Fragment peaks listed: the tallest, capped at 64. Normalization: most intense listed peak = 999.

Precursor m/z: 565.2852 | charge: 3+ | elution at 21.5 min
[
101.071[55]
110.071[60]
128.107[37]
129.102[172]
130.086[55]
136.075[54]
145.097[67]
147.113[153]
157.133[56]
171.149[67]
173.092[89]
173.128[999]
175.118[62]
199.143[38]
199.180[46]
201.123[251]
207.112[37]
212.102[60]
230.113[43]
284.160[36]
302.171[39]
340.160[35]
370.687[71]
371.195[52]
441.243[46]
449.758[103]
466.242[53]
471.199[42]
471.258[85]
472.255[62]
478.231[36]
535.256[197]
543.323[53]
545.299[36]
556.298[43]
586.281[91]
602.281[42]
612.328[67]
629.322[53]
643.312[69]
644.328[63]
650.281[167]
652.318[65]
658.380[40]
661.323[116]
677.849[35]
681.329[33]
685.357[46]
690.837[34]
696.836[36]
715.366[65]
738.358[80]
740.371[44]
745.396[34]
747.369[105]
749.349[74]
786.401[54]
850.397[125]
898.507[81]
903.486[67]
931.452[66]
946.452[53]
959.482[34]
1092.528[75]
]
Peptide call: NPQMPNNPNQK(gg)AVK
Estimated probability: 90%
Elemental formula: C70H116N24O23S; Theoretical neutral mass: 1692.8366 Da; Mass error: -1.7 ppm; Intensity explained: 17%; Cleavages seen: 5 of 13; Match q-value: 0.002; Precursor neutral mass: 1692.834 Da
Fragment annotation:
[
101.071[55] (Imm-Q)
110.071[60] (n/a)
128.107[37] (n/a)
129.102[172] (y1-H2O)
130.086[55] (y1-NH3)
136.075[54] (n/a)
145.097[67] (n/a)
147.113[153] (y1)
157.133[56] (n/a)
171.149[67] (n/a)
173.092[89] (n/a)
173.128[999] (n/a)
175.118[62] (n/a)
199.143[38] (n/a)
199.180[46] (n/a)
201.123[251] (n/a)
207.112[37] (n/a)
212.102[60] (b2)
230.113[43] (n/a)
284.160[36] (n/a)
302.171[39] (n/a)
340.160[35] (b3)
370.687[71] (n/a)
371.195[52] (n/a)
441.243[46] (y7-NH3++)
449.758[103] (y7++)
466.242[53] (n/a)
471.199[42] (b4)
471.258[85] (n/a)
472.255[62] (n/a)
478.231[36] (n/a)
535.256[197] (n/a)
543.323[53] (n/a)
545.299[36] (n/a)
556.298[43] (n/a)
586.281[91] (n/a)
602.281[42] (n/a)
612.328[67] (y10++)
629.322[53] (n/a)
643.312[69] (n/a)
644.328[63] (n/a)
650.281[167] (n/a)
652.318[65] (n/a)
658.380[40] (n/a)
661.323[116] (n/a)
677.849[35] (y11++)
681.329[33] (n/a)
685.357[46] (n/a)
690.837[34] (n/a)
696.836[36] (n/a)
715.366[65] (n/a)
738.358[80] (n/a)
740.371[44] (n/a)
745.396[34] (n/a)
747.369[105] (n/a)
749.349[74] (n/a)
786.401[54] (n/a)
850.397[125] (n/a)
898.507[81] (y7)
903.486[67] (n/a)
931.452[66] (n/a)
946.452[53] (n/a)
959.482[34] (n/a)
1092.528[75] (n/a)
]

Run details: The sample was obtained from Arabidopsis thaliana. The sample: material: seedling; treatment: dexamethasone (DEX); dose: 10 uM; time: 6 h; medium: Murashige and Skoog medium; extract: ubiquitin remnant (K-ε-GG) peptide immunoprecipitation. Digestion protease: trypsin. MS instrument: Q Exactive Plus | fragmentation: HCD.